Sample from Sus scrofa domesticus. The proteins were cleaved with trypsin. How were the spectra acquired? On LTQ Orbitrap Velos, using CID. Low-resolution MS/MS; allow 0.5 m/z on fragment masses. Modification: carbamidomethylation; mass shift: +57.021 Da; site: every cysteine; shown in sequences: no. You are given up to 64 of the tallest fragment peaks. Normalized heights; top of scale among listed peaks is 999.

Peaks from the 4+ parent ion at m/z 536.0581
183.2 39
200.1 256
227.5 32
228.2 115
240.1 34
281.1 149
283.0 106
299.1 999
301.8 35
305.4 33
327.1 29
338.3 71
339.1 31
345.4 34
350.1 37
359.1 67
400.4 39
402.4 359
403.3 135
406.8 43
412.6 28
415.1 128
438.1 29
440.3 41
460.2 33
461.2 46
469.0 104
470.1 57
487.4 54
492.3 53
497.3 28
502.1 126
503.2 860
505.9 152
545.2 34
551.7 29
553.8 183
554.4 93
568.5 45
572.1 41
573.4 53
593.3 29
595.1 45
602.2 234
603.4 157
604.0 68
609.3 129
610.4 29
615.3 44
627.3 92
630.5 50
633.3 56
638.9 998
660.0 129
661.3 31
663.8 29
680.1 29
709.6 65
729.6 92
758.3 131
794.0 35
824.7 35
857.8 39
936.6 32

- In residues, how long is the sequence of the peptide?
  Number of residues: 20.

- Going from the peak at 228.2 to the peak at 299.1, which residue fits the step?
  A gap of 70.9 fits alanine (A), residue mass 71.0.

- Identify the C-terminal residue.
  Arginine, R.

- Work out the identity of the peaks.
  400.4 = y3 +KPR, 553.8 = y10++, 402.4 = y11+++ +V, 660.0 = y12++ +L, 709.6 = y13++ +V, 758.3 = y14++ +P, 505.9 = y14+++, 638.9 = y18+++, 228.2 = b2 +NL, 299.1 = b3 +A, 627.3 = b6 +EKA, 936.6 = b9 +PVL, 469.0 = b9++, 281.1 = b3-H2O, 200.1 = a2, 602.2 = b12-H2O++ or b12-NH3++, 609.3 = b6-H2O or y17-H2O+++

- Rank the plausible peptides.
  NLAEKAPVLVNAAVTYSKPR [0.99]